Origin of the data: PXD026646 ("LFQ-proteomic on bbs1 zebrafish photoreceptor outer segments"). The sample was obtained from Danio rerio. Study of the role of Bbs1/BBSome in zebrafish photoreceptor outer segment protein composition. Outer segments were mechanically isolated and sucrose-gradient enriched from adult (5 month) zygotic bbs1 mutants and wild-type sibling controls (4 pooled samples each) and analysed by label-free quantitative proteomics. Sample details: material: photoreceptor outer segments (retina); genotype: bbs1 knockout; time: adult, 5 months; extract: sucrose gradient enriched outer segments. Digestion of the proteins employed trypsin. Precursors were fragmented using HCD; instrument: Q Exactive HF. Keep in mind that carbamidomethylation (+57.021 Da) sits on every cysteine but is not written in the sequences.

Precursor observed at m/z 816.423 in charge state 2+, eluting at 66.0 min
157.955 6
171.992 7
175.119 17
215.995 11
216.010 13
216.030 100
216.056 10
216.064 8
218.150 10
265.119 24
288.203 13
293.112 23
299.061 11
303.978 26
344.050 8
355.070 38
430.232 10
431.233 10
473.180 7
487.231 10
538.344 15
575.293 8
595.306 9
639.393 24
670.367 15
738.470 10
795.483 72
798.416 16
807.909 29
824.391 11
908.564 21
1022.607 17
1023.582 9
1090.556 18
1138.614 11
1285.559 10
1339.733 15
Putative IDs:
#1 YETTDNLGVTHLLR - 0.99
Elemental formula: C71H114N20O24; Calculated mass: 1630.8315 Da; Matched intensity: 44%; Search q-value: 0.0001; From protein: Cytochrome b-c1 complex subunit 2, mitochondrial (uqcrc2b, Q6IQ59); Residues: 72-85; Protein's organism: Danio rerio; Precursor neutral mass: 1630.831 Da
Peak annotations: 175.119 is y1+ | 288.203 is y2+ | 538.344 is y4+ | 639.393 is y5+ | 738.470 is y6+ | 795.483 is y7+ | 908.564 is y8+ | 1022.607 is y9+ | 1339.733 is y12+ | 670.367 is y12++ | 293.112 is b2+ | 265.119 is a2+ | 807.909 is p-NH3++